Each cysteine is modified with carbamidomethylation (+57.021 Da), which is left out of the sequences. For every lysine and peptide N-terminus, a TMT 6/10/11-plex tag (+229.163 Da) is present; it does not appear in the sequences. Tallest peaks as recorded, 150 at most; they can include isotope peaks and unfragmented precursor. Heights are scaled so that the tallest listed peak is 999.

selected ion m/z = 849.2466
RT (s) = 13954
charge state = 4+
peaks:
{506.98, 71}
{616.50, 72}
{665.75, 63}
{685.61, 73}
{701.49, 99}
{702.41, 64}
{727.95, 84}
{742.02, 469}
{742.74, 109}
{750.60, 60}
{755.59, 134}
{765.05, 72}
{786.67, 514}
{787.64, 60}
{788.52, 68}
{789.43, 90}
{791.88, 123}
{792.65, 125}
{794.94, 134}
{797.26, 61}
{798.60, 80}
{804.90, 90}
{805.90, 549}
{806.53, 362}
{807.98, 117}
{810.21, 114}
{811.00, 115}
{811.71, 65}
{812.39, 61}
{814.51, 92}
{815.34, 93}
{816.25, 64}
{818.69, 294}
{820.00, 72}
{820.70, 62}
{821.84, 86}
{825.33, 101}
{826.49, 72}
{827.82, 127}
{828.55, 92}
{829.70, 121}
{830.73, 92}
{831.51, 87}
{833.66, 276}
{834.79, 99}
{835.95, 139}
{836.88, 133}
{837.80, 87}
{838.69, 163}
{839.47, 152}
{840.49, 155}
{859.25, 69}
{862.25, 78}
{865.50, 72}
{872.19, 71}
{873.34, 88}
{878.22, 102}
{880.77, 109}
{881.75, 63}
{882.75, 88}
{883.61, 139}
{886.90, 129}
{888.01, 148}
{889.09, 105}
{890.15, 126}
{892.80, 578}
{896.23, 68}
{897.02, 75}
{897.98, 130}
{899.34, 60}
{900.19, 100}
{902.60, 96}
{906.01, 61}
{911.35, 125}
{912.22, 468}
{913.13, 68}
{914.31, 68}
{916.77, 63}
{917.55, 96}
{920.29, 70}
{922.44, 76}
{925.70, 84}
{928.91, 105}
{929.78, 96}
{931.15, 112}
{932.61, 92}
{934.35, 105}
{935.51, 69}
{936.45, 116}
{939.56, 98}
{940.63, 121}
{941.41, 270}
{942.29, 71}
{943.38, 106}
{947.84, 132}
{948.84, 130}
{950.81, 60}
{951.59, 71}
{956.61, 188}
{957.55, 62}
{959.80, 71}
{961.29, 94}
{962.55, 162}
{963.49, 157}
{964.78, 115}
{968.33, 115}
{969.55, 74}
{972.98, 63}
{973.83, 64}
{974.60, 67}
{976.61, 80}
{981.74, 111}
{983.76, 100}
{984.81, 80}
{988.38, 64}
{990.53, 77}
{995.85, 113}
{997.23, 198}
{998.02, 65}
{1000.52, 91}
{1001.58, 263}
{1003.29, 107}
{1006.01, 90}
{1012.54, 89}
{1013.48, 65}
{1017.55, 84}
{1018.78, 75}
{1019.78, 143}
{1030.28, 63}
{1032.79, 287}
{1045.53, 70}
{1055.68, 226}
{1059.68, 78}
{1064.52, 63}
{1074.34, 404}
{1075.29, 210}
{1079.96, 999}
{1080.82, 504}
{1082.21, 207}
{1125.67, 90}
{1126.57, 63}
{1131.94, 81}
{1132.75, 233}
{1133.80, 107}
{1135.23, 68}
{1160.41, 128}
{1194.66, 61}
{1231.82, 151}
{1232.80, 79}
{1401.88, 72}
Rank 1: YNTFGEALKQPDGIAVVGIFLKIGR
Confidence: almost certain, 99%
Elemental formula: C150[13C]12H260N35[15N]3O40
Monoisotopic mass: 3392.9793 Da
Error: -6.5 ppm
Intensity explained: 30%
Cleavages seen: 16 of 24
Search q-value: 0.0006
Marked peaks: y(15)++ at 892.80, b(10)++ at 805.90, y(13)++ at 786.67, b(9)++ at 742.02, b(12)++ at 912.22, b(24)+++ at 1074.34, b(15)++ at 1032.79, b(6) at 941.41, y(8) at 1132.75, b(16)++ at 1082.21, b(14)++ at 997.23, y(16)++ at 956.61, y(6) at 962.55, y(9) at 1231.82, b(18)++ at 1160.41, b(13)++ at 940.63, y(8) isotope at 1133.80, y(5) at 815.34, b(8) at 1125.67, b(7) at 1012.54, y(9) isotope at 1232.80, y(11) at 1401.88, b(6) isotope at 942.29, y(17)++ at 1135.23, b(7) isotope at 1013.48, b(8) isotope at 1126.57, b(5) at 812.39

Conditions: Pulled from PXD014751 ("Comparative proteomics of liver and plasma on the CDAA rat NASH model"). The specimen is from Rattus norvegicus. Liver homogenised, or plasma depleted of six abundant proteins; SDS denaturation, TCEP/iodoacetamide, acetone precipitation, trypsin/LysC digest, TMT labelling, high-pH reversed-phase fractionation into 8 fractions; nanoLC C18 75 cm, Orbitrap Fusion Lumos SPS-MS3. Recorded for this sample: strain: Han Wistar (RjHan:WI); time: 12 weeks on diet; diet: CDAA and CSAA animals mixed in one TMT plex. Protease for the digest: trypsin. How were the spectra acquired? On Orbitrap Fusion Lumos, using CID. Expect fragment mass errors of up to 0.5 m/z.